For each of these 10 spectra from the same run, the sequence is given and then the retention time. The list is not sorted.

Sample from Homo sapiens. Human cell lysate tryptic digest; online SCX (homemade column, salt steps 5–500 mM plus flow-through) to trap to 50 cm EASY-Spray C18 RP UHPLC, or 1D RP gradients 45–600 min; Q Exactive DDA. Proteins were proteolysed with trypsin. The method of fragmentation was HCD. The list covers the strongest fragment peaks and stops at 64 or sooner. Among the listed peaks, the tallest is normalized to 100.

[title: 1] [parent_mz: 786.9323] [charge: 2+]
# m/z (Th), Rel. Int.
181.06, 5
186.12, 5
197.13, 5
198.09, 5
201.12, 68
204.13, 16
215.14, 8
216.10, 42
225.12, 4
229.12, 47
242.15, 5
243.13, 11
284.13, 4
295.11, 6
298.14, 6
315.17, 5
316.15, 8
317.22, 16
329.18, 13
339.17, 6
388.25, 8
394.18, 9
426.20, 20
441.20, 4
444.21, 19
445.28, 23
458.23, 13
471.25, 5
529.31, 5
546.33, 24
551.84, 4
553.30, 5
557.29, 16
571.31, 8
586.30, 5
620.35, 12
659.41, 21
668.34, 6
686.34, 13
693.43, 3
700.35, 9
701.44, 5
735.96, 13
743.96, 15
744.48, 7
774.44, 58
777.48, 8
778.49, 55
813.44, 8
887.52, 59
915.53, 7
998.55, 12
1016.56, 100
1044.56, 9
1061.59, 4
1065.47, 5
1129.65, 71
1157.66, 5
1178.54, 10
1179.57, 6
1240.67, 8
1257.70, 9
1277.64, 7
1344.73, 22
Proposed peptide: DISQLQ[+0.9840]IDLTGALGK, 0.99
Labelled peaks: y2-H2O (186.12); internal-LT-H2O (197.13); internal-SQ-H2O (198.09); a2 (201.12); y2 (204.13); internal-LT (215.14); internal-SQ (216.10); b2 (229.12); internal-QL (242.15); internal-LQ[+0.9840] (243.13); b3-H2O (298.14); b3 (316.15); y3 (317.22); internal-ISQ (329.18); y4 (388.25); b4-H2O (426.20); b4 (444.21); y5 (445.28); internal-SQLQ[+0.9840] (458.23); y6 (546.33); b5 (557.29); y12-H2O(2+) (620.35); y7 (659.41); b6 (686.34); y8 (774.44); y9 (887.52); y10-H2O (998.55); y10 (1016.56); y11 (1129.65); y12-NH3 (1240.67); y12 (1257.70); y13 (1344.73)
tR = 155.3 min

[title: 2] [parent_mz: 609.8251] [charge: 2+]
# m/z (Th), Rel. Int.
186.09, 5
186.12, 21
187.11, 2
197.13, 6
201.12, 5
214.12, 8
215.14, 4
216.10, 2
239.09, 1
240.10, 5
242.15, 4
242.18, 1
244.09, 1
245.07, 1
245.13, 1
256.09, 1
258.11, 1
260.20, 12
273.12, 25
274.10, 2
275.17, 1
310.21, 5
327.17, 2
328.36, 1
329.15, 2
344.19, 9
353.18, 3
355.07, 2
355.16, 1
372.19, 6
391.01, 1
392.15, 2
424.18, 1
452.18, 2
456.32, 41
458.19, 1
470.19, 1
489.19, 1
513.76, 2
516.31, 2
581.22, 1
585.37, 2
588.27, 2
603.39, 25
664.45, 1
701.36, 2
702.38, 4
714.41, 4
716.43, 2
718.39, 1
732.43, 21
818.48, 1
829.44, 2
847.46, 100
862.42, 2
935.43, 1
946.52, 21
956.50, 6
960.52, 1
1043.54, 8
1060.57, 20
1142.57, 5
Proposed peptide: SANVN[+0.9840]EFPVLK, 0.99
Labelled peaks: internal-AN (186.09); internal-NV-CO (186.12); internal-PV (197.13); internal-NV (214.12); y2-H2O (242.18); internal-N[+0.9840]E (245.07); internal-FP (245.13); b3-NH3 (256.09); y2 (260.20); b3 (273.12); internal-PVL (310.21); internal-NVN[+0.9840] (329.15); a4 (344.19); b4-NH3 (355.16); b4 (372.19); internal-N[+0.9840]EF (392.15); y4 (456.32); internal-NVN[+0.9840]E (458.19); b5-NH3 (470.19); y5 (603.39); y6-H2O (714.41); y6 (732.43); y7-H2O (829.44); y7 (847.46); y8 (946.52); y9-NH3 (1043.54); y9 (1060.57)
tR = 90.7 min

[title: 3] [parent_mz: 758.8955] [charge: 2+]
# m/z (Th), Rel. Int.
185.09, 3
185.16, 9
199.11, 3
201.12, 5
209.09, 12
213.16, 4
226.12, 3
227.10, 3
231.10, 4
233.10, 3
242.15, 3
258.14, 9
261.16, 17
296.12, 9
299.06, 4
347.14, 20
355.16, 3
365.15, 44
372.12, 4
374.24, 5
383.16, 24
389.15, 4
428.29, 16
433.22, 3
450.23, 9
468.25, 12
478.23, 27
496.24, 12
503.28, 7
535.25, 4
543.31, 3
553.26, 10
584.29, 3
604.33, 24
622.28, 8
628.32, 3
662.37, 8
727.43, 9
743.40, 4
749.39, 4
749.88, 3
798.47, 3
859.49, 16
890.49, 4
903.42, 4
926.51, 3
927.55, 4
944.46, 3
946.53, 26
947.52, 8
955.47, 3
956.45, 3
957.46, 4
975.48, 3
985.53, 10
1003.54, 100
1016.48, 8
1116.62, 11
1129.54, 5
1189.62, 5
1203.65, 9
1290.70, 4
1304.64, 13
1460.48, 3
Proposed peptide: EPSSLGSVGVTEINK, 0.99
Labelled peaks: internal-PS (185.09); a2 (199.11); internal-SL (201.12); b2-H2O (209.09); b2 (227.10); internal-TE (231.10); internal-SLG (258.14); y2 (261.16); b3-H2O (296.12); y3 (374.24); b4-H2O (383.16); b5-H2O (496.24); y4 (503.28); b6-H2O (553.26); y5 (604.33); y7-NH3 (743.40); prec-H2O(2+) (749.88); y8 (859.49); y9 (946.53); y10-H2O (985.53); y10 (1003.54); y11 (1116.62); y12 (1203.65); y13 (1290.70)
Another precursor seems to contribute: EMEAQQAALDPALK, charge 2, m/z 757.89; its peaks: y4 (428.29); y5 (543.31); y7 (727.43); y8 (798.47)
tR = 75.4 min

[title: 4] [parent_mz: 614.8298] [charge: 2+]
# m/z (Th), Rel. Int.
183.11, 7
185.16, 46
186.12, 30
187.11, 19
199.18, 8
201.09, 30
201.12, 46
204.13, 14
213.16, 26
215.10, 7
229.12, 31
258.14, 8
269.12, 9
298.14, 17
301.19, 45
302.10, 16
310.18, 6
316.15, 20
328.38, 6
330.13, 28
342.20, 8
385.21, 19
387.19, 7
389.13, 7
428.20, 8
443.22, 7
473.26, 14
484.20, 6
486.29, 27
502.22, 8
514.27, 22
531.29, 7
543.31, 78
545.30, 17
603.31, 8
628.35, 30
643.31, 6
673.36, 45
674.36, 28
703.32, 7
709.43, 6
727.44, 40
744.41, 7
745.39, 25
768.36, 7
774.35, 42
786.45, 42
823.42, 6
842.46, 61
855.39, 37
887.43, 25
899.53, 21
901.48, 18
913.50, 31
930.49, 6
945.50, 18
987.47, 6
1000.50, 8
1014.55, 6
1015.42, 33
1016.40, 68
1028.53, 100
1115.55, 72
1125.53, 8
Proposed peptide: LSDADLAGPLQ[+0.9840]K, 0.99
Labelled peaks: b2-H2O (183.11); b2 (201.12); y2-H2O (258.14); b3-H2O (298.14); internal-DAD (302.10); b3 (316.15); b4 (387.19); internal-SDAD (389.13); b5-H2O (484.20); y4 (486.29); b5 (502.22); y5 (543.31); y7 (727.44); y8 (842.46); y9 (913.50); y10 (1028.53); y11 (1115.55)
tR = 81.2 min

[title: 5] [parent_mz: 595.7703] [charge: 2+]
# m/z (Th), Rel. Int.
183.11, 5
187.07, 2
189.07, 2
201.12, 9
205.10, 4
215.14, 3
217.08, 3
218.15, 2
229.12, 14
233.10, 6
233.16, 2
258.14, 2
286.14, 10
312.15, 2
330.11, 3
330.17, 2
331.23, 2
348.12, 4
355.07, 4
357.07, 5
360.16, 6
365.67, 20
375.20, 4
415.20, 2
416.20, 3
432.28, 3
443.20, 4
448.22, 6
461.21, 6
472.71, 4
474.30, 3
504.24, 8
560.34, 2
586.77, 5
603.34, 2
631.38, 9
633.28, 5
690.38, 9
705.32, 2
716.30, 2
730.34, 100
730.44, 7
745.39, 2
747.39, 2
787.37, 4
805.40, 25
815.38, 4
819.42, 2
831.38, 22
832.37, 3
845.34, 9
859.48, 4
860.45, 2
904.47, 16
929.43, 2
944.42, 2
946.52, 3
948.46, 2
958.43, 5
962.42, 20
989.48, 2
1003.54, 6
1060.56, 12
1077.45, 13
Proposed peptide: LN[+0.9840]MTPEEAER, 0.99
Labelled peaks: a2 (201.12); internal-MT-CO (205.10); b2 (229.12); internal-MT (233.10); internal-N[+0.9840]MT-H2O (330.11); internal-N[+0.9840]MT (348.12); b3 (360.16); y6(2+) (365.67); y3 (375.20); y7(2+) (416.20); b4-H2O (443.20); b4 (461.21); y8-H2O(2+) (472.71); y4 (504.24); prec-H2O(2+) (586.77); y5 (633.28); y6 (730.34); y7 (831.38); y8-H2O (944.42); y8 (962.42); y9 (1077.45)
tR = 56.8 min

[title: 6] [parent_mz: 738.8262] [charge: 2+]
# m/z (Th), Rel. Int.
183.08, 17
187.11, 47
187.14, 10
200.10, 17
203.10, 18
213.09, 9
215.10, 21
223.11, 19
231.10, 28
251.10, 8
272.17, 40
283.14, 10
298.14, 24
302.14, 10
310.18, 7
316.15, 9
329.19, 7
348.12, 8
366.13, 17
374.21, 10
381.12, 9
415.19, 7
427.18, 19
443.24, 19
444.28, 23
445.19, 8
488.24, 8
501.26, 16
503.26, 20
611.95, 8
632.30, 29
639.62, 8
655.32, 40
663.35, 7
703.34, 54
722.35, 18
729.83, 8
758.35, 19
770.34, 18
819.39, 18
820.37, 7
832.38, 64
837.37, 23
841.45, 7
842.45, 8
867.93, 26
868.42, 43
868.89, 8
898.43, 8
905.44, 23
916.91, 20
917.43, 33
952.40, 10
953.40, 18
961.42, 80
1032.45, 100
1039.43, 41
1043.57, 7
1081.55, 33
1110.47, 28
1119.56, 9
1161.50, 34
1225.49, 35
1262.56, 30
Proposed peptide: DVTEAEQ[+0.9840]AEEQAR, 0.99
Labelled peaks: a2 (187.11); internal-QA (200.10); internal-TE-CO (203.10); internal-TE-H2O (213.09); b2 (215.10); internal-TE (231.10); b3-H2O (298.14); internal-TEA (302.14); b3 (316.15); y3 (374.21); b4-H2O (427.18); b4 (445.19); y4 (503.26); y5 (632.30); y6 (703.34); prec-H2O(2+) (729.83); y7 (832.38); y8 (961.42); y9 (1032.45); y10 (1161.50); y11 (1262.56)
tR = 53.9 min

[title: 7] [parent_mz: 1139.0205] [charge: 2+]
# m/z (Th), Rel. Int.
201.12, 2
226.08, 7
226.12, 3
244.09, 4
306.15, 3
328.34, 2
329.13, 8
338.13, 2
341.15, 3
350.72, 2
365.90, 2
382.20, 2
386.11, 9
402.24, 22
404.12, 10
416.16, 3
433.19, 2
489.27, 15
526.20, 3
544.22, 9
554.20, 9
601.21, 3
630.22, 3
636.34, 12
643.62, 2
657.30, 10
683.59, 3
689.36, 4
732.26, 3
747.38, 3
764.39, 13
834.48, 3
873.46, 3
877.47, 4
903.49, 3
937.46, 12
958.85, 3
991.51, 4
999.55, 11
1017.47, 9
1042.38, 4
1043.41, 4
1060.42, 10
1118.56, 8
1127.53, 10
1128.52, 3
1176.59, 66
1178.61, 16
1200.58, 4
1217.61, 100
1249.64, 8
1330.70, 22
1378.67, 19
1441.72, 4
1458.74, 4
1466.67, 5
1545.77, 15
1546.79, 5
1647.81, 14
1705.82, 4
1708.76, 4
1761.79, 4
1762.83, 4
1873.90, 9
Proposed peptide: ENC[+57.0215]PAC[+57.0215]SQLPQ[+0.9840]NIQFSPSAK, 0.90; or ENC[+57.0215]PAC[+57.0215]SQLPQN[+0.9840]IQFSPSAK, 0.05
Labelled peaks (best match): y2-NH3 (201.12); b2-H2O (226.08); b2 (244.09); internal-C[+57.0215]PA (329.13); internal-PQ[+0.9840]N (341.15); b3-H2O (386.11); y4 (402.24); b3 (404.12); internal-PAC[+57.0215]S (416.16); y5 (489.27); internal-PAC[+57.0215]SQ (544.22); b5-H2O (554.20); y6 (636.34); internal-PAC[+57.0215]SQL (657.30); y7 (764.39); y8 (877.47); y17(2+) (937.46); y9 (991.51); y18(2+) (1017.47); b9 (1060.42); y11-NH3 (1200.58); y11 (1217.61); y12 (1330.70); y13-NH3 (1441.72); y13 (1458.74); y14 (1545.77); y15 (1705.82); y17 (1873.90)
tR = 92.0 min

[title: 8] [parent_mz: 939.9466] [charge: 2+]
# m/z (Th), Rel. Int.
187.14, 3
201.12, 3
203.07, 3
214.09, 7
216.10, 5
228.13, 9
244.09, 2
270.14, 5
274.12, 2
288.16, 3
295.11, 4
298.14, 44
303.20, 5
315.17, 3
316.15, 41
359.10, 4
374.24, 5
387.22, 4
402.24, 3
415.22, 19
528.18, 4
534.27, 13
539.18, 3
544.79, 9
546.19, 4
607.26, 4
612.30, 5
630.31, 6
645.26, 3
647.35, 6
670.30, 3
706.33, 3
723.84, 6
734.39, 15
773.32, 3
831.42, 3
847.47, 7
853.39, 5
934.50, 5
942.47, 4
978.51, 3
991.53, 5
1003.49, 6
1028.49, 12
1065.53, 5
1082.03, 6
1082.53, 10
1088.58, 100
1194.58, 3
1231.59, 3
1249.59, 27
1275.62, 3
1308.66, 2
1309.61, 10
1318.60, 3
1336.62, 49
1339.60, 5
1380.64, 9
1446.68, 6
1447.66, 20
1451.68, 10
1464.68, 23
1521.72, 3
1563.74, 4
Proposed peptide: DSLVQ[+0.9840]SC[+57.0215]PGSLSLC[+57.0215]AGVK, 0.98
Labelled peaks: internal-SL (201.12); b2 (203.07); internal-AGV (228.13); a3 (288.16); b3-H2O (298.14); y3 (303.20); b3 (316.15); y4 (374.24); a4 (387.22); b4 (415.22); y5 (534.27); y11(2+) (544.79); y6 (647.35); y14-H2O(2+) (723.84); y7 (734.39); b7-H2O (773.32); y8 (847.47); y9 (934.50); y10 (991.53); y11 (1088.58); y12-NH3 (1231.59); y14-H2O (1446.68); y14-NH3 (1447.66); y14 (1464.68); y15 (1563.74)
tR = 102.9 min

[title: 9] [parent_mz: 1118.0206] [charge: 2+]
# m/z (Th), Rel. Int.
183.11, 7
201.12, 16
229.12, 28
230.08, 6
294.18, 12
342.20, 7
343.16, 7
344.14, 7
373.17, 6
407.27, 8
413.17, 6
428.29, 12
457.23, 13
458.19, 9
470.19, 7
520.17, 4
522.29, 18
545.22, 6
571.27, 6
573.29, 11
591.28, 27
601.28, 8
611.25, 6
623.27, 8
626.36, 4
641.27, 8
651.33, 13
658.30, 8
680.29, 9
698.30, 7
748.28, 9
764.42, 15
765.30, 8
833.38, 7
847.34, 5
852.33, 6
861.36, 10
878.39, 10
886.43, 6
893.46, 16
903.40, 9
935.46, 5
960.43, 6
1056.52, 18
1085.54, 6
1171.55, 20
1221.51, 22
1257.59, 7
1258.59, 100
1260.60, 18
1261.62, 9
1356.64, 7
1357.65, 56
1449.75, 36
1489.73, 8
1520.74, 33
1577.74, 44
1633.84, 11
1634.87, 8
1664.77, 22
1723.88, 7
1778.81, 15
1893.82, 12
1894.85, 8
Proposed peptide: IDIDNSGYVSDYELQ[+0.9840]DLFK, 0.99
Labelled peaks: a2 (201.12); b2 (229.12); internal-DN (230.08); y2 (294.18); b3 (342.20); internal-IDN (343.16); internal-DID (344.14); y3 (407.27); b4 (457.23); y4 (522.29); b5 (571.27); b6-NH3 (641.27); y5 (651.33); b6 (658.30); b7-NH3 (698.30); y6 (764.42); b8-NH3 (861.36); b8 (878.39); y7 (893.46); b9-NH3 (960.43); y8 (1056.52); y9 (1171.55); y10 (1258.59); y11 (1357.65); y13 (1577.74); y14 (1664.77); y15 (1778.81); y16 (1893.82)
tR = 153.5 min

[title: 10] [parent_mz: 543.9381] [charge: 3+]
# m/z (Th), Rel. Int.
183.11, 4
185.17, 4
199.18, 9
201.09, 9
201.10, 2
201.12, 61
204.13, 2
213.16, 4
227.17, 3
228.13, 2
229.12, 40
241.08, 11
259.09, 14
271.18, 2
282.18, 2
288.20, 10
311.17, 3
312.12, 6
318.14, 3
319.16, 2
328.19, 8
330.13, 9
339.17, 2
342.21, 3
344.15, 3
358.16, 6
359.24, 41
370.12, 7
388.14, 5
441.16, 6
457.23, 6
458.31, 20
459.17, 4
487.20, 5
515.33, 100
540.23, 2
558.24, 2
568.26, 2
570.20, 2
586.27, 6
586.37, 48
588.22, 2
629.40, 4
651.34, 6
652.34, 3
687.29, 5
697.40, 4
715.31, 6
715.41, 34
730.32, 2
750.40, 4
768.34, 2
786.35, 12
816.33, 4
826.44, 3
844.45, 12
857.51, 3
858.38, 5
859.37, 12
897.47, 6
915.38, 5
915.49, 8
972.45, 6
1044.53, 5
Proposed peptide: DLVEEEAEEAGVALR, 0.99
Labelled peaks: internal-LV-CO (185.17); internal-EA (201.09); a2 (201.12); internal-LV (213.16); internal-AGV (228.13); b2 (229.12); internal-EE-H2O (241.08); internal-EE (259.09); y2-NH3 (271.18); y2 (288.20); internal-EEA-H2O (312.12); b3 (328.19); internal-EEA (330.13); y3-NH3 (342.21); internal-VEE (358.16); y3 (359.24); internal-EEE-H2O (370.12); internal-EEE (388.14); b4 (457.23); y4 (458.31); internal-EEEA (459.17); internal-VEEE (487.20); y5 (515.33); b5-H2O (568.26); b5 (586.27); y6 (586.37); y7-H2O (697.40); b6 (715.31); y7 (715.41); b7-H2O (768.34); b7 (786.35); y8-H2O (826.44); y8 (844.45); y9-H2O (897.47); y9 (915.49); y10 (1044.53)
tR = 119.4 min